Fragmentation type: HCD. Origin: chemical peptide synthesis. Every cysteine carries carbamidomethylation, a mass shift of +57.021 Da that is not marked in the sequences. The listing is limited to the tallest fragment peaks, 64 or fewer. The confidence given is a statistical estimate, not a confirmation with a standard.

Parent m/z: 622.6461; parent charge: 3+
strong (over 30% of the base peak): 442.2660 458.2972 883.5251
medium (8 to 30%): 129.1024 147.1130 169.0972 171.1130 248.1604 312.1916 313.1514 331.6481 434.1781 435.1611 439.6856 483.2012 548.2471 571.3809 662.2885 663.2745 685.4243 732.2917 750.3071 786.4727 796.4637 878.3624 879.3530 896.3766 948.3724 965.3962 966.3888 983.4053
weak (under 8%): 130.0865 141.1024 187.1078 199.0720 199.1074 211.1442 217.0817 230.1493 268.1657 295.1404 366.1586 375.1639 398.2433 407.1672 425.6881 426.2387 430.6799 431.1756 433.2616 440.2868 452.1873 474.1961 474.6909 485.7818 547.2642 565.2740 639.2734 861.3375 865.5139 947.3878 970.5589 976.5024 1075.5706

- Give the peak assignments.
  129.1024 is y1-H2O+, 130.0865 is y1-NH3+, 147.1130 is y1+, 171.1130 is internal PT-CO, 199.0720 is internal SE-H2O, 199.1074 is internal PT, 211.1442 is internal IP, 217.0817 is internal SE, 230.1493 is y2-H2O+, 248.1604 is y2+, 295.1404 is internal PTN-H2O, 312.1916 is internal PLT, 313.1514 is internal PTN, 331.6481 is b6-H2O++, 375.1639 is b7-H2O++, 433.2616 is y8-H2O++, 434.1781 is b4-H2O+, 435.1611 is b4-NH3+, 439.6856 is b8-H2O++, 440.2868 is y4-H2O+, 442.2660 is y8++, 452.1873 is b4+, 458.2972 is y4+, 483.2012 is b9-H2O++, 485.7818 is y9++, 547.2642 is b5-H2O+, 548.2471 is b5-NH3+, 565.2740 is b5+, 571.3809 is y5+, 639.2734 is b12-H2O++, 662.2885 is b6-H2O+, 663.2745 is b6-NH3+, 685.4243 is y6+, 750.3071 is b7-NH3+, 786.4727 is y7+, 865.5139 is y8-H2O+, 878.3624 is b8-H2O+, 879.3530 is b8-NH3+, 883.5251 is y8+, 896.3766 is b8+, 965.3962 is b9-H2O+, 966.3888 is b9-NH3+, 970.5589 is y9+, 983.4053 is b9+

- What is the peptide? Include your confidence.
  QEGHLDSESPTNIPLTK 99%

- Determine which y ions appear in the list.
  y1, y2, y4, y5, y6, y7, y8 and y9.

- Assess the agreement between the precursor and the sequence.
  The error is -0.1 ppm, given a calculated m/z of 622.6462.